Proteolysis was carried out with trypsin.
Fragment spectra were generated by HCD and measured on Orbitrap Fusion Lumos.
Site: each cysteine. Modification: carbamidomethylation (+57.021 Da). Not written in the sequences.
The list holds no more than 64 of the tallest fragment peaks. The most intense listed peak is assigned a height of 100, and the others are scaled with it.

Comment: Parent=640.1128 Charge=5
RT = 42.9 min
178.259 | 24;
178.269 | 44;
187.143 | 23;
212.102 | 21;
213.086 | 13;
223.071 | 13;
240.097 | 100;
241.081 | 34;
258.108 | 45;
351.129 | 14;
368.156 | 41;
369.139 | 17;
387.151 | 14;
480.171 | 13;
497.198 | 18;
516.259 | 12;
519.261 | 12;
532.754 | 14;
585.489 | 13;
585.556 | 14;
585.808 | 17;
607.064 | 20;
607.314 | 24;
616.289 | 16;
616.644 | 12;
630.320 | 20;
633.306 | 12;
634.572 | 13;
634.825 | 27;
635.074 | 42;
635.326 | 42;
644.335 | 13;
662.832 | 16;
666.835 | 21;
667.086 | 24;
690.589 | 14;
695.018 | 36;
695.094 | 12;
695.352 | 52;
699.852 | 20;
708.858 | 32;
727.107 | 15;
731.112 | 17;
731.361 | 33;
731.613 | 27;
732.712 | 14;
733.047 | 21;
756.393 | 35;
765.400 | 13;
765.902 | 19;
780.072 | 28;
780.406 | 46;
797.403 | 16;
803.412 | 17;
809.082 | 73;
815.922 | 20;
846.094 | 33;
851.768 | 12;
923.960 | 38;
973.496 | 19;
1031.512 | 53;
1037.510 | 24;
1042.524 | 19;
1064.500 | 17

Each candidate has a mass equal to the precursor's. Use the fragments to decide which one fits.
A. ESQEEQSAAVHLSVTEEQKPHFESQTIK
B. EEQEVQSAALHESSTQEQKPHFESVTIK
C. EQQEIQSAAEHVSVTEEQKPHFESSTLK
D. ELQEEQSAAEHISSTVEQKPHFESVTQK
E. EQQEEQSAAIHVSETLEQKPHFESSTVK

The answer is EQQEEQSAAIHVSETLEQKPHFESSTVK, option E. Number of matched b and y ions: 0 for A, 1 for B, 4 for C, 0 for D and 16 for E.

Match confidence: confident
Peaks accounted for: 797.403 = y7; 1031.512 = y9; 516.259 = y9++; 644.335 = y11++; 708.858 = y12++; 765.400 = y13++; 815.922 = y14++; 923.960 = y16++; 973.496 = y17++; 695.018 = y18+++; 732.712 = y19+++; 756.393 = y20+++; 780.072 = y21+++; 809.082 = y22+++; 851.768 = y23+++; 258.108 = b2; 633.306 = y6-NH3; 635.326 = y11-H2O++; 699.852 = y12-H2O++; 240.097 = b2-H2O; 241.081 = b2-NH3; 368.156 = b3-H2O; 369.139 = b3-NH3; 497.198 = b4-H2O; 387.151 = int. QEE; 695.352 = y18+++ M+1; 733.047 = y19+++ M+1; 765.902 = y13++ M+1; 780.406 = y21+++ M+1